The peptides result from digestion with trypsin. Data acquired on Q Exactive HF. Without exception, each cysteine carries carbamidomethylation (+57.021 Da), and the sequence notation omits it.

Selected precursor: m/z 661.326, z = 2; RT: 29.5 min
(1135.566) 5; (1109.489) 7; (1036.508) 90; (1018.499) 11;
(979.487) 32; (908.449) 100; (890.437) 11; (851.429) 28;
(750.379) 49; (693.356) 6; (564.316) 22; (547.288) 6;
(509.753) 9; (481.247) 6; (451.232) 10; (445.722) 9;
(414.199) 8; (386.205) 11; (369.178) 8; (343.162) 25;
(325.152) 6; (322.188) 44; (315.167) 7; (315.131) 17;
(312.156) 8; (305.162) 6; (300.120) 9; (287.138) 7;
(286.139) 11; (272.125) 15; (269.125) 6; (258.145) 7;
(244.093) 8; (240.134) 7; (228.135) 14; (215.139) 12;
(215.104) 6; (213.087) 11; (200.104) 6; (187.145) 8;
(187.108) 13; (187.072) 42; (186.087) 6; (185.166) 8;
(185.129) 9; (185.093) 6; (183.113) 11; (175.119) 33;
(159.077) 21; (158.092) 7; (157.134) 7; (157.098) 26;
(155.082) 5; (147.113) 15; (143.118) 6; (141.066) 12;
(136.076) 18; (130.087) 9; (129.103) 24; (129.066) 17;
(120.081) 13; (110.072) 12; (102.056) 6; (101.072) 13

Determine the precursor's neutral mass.
Multiplying (m/z − 1.00728) by 2 gives a neutral mass of 1320.637 Da.

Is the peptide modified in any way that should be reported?
None to report.

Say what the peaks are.
y1 +R = 175.119 | y2 +F = 322.188 | y3 +E = 451.232 | y4 +L = 564.316 | y5 +E = 693.356 | y6 +G = 750.379 | y7 +T = 851.429 | y8 +G = 908.449 | y9 +A = 979.487 | y10 +G = 1036.508 | b2 +AD = 187.072 | b3 +V = 286.139 | b4 +G = 343.162 | b5 +A = 414.199 | y1-NH3 = 158.092 | y2-NH3 = 305.162 | y4-NH3 = 547.288 | y8-H2O = 890.437 | y8-H2O++ = 445.722 | y10-H2O = 1018.499 | y10-H2O++ = 509.753 | b4-H2O = 325.152 | a2 = 159.077 | a3 = 258.145 | a4 = 315.167 | a5 = 386.205 | internal GA-CO = 101.072 | internal GA = 129.066 | internal VG-CO = 129.103 | internal VG = 157.098 | internal GAG = 186.087 | internal DV-CO = 187.108 | internal DV = 215.104 | internal VGA = 228.135 | internal DVG = 272.125 | internal GAGT = 287.138 | imm(E) = 102.056 | imm(F) = 120.081

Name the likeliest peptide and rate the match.
ADVGAGTGELEFR
Confidence in the match: almost certain
Other candidates: none close

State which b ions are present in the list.
b2, b3, b4 and b5.

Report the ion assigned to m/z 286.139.
Peak at m/z 286.139, assigned b3: the first 3 residues (ADV), charge 1+.